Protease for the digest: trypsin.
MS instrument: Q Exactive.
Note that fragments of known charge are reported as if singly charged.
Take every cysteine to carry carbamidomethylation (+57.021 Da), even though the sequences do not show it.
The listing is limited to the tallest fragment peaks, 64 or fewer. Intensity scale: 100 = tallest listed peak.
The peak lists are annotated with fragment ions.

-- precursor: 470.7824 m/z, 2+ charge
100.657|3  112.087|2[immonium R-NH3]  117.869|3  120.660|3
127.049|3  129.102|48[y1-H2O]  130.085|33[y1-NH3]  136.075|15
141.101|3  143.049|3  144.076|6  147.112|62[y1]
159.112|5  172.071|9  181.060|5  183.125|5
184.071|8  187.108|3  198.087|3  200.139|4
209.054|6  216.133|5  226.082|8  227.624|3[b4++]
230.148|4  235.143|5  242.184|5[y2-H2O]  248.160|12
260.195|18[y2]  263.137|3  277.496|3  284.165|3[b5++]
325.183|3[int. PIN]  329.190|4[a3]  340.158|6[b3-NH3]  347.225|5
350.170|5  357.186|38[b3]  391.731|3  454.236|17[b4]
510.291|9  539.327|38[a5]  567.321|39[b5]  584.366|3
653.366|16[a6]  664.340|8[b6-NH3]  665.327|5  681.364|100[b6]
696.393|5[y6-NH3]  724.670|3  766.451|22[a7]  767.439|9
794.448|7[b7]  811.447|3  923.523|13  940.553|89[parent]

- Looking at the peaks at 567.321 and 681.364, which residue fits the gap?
  The interval measures 114.043 and matches asparagine (N), residue mass 114.043.

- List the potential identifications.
  RAEPINLK
Confidence: 0.90

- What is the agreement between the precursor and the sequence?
  The calculated m/z is 470.7824, so the error is +0.1 ppm.